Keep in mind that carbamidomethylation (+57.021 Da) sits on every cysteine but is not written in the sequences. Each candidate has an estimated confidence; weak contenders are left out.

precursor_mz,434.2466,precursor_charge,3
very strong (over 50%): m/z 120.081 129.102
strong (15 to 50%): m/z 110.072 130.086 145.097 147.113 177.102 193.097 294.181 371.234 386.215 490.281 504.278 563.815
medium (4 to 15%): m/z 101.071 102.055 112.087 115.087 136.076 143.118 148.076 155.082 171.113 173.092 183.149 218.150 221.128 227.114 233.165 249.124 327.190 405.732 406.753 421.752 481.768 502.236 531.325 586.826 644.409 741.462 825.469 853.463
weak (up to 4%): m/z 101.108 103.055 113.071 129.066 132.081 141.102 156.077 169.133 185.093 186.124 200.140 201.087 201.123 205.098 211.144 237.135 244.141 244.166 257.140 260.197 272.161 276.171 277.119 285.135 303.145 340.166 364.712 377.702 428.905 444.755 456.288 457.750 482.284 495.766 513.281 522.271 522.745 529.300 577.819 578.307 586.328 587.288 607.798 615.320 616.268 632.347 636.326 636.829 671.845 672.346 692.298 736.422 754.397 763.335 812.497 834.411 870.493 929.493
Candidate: SRGSNLRVHFK
Chance of being right: 0.99
Modifications: none
Theoretical neutral mass: 1299.7160 Da
Share of listed intensity explained: 51%
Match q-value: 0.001
From protein: Large ribosomal subunit protein uL22 (Rpl17, Q9CPR4)
Position in protein: 17-27
Organism: Mus musculus
Observed mass: 1299.718 Da
Ions assigned:
ion	m/z
imm. K	101.108
imm. H	110.072
imm. R-NH3	112.087
imm. F	120.081
y1-H2O	129.102
y1-NH3	130.086
y1	147.113
b2-NH3	227.114
internal VH	237.135
b2	244.141
internal HF-CO	257.140
y2-H2O	276.171
internal HF	285.135
y2	294.181
b7-NH3++	377.702
b7++	386.215
b9-NH3++	495.766
b5	502.236
b9++	504.278
y4-NH3	513.281
y9++	529.300
b10++	577.819
b6	615.320
b7-NH3	754.397
b8-NH3	853.463
b8	870.493

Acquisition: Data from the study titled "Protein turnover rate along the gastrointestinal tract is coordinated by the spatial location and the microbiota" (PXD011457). In terms of species, the sample is from Mus musculus. Experimental condition: fraction: SAX fraction pH 11. Peptides were generated by digestion with trypsin. How were the ions fragmented? By HCD.